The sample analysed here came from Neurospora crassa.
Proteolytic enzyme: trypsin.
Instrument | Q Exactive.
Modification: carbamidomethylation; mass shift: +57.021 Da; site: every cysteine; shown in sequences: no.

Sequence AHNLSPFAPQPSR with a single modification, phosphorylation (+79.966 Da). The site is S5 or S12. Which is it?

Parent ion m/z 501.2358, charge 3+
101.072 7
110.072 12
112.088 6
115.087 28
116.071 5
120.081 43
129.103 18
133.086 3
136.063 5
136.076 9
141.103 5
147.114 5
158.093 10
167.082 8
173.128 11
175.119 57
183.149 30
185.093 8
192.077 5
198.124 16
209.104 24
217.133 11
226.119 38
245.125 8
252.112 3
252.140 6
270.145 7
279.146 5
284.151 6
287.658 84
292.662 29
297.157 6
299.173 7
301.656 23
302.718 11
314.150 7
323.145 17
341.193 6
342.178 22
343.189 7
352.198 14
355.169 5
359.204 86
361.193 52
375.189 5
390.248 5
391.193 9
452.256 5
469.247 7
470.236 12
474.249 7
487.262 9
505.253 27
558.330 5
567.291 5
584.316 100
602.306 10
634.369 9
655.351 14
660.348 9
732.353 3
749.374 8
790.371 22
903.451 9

The modification is on S5: AHNLS[+79.9663]PFAPQPSR. For y5++ at 292.662, y3 at 359.204 and y5 at 584.316, S5 gives a match and placement on S12 gives none.

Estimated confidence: very strong, 99%
Peak annotations:
101.072 → immonium Q
110.072 → immonium H
112.088 → immonium R-NH3
120.081 → immonium F
158.093 → y1-NH3
167.082 → internal PS-H2O
175.119 → y1
185.093 → internal PS
198.124 → internal PQ-CO
209.104 → b2
226.119 → internal PQ
245.125 → y2-NH3
284.151 → y5-NH3++
292.662 → y5++
297.157 → internal APQ
301.656 → b6-H3PO4++
323.145 → b3
341.193 → y3-H2O
342.178 → y3-NH3
359.204 → y3
375.189 → b7-H3PO4++
469.247 → y4-H2O
470.236 → y4-NH3
487.262 → y4
505.253 → b5-H3PO4
567.291 → y5-NH3
584.316 → y5
602.306 → b6-H3PO4
655.351 → y6
749.374 → b7-H3PO4